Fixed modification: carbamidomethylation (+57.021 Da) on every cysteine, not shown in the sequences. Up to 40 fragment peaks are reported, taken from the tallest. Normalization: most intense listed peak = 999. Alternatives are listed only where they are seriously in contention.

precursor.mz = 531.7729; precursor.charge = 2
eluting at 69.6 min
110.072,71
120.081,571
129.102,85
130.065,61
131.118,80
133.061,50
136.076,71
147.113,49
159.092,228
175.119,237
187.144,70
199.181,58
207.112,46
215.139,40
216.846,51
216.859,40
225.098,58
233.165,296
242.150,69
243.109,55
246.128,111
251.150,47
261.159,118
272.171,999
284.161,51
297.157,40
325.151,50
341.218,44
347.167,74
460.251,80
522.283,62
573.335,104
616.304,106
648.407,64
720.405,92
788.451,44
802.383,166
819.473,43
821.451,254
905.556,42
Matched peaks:
175.12  y1 +R
272.17  y2 +P
616.30  y5 +TQD
802.38  y6 +W
261.16  b2 +LF
233.17  a2
120.08  immonium F
159.09  immonium W
What it could be: {"LFWTQDPR": "probable"}
Matched intensity: 56% | Organism: Phaffia rhodozyma | Residues whose order the peaks leave open: L1-F2, T4-D6

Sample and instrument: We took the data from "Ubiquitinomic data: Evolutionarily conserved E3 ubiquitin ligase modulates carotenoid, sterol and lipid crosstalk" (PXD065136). The sample was obtained from Phaffia rhodozyma. Recorded for this sample: strain: CBS 6938; genotype: wild type; material: cells; time: 12 h culture; extract: K-ε-GG ubiquitin remnant peptide enrichment. Protein cleavage by trypsin. The instrument was Q Exactive HF-X, and the fragmentation method was HCD.